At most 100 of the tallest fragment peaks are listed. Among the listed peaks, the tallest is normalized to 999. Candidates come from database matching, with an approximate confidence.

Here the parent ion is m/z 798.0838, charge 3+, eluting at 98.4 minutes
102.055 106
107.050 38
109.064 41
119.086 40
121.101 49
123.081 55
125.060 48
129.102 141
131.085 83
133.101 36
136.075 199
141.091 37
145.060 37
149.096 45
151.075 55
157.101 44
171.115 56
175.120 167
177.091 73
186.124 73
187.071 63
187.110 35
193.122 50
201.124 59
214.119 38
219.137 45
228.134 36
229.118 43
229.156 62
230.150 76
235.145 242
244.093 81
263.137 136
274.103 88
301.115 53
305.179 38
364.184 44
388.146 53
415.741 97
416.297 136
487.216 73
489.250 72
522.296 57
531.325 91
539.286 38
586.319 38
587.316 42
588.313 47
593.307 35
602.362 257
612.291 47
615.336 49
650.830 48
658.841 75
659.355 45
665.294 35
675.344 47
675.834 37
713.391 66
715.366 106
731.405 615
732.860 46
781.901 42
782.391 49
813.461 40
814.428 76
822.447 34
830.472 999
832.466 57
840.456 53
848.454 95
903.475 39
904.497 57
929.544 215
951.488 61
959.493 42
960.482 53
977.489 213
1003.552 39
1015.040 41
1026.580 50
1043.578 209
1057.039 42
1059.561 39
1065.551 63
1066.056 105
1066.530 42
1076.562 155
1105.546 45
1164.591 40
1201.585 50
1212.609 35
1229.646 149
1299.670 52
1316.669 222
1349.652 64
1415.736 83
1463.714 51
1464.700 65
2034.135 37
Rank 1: VYTKENLEVSGENVVEADLKR (0.99)
Modifications: none
Chemical formula: C103H170N28O37
Intensity explained: 71%
Cleavages seen: 14 of 20
Protein: Cytochrome b-c1 complex subunit 2, mitochondrial (QCR2, P07257)
Ions assigned:
y1 +R	175.120
y3 +LK	416.297
y4 +D	531.325
y5 +A	602.362
y6 +E	731.405
y7 +V	830.472
y7^2	415.741
y8 +V	929.544
y9 +N	1043.578
y9^2	522.296
y11 +GE	1229.646
y11^2	615.336
y12 +S	1316.669
y12^2	658.841
y13 +V	1415.736
y18^2	1015.040
y19^2 +T	1065.551
b2 +VY	263.137
b3 +T	364.184
b7	848.454
b8 +E	977.489
b8^2	489.250
b9 +V	1076.562
b12 +SGE	1349.652
b12^2	675.344
b13 +N	1463.714
b14^2 +V	781.901
y6-18	713.391
y7-17	813.461
y11-17	1212.609
y12-17	1299.670
y19-17^2	1057.039
b8-18	959.493
b8-17	960.482
a2	235.145
int(SG)	145.060
int(NV-28)	186.124
int(GE)	187.071
int(EV-28)	201.124
int(NV)	214.119
int(NL)	228.134
int(EV)	229.118
int(TK)	230.150
int(EN)	244.093
int(SGE)	274.103
int(GEN)	301.115
int(SGEN)	388.146
imm. E	102.055
imm. Y	136.075
y19^2 13C	1066.056

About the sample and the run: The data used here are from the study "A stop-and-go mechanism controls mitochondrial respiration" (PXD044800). This sample is of Saccharomyces cerevisiae origin. Conditions of this sample: material: mitochondria. Cleavage enzyme: trypsin. MS instrument: Orbitrap Exploris 480.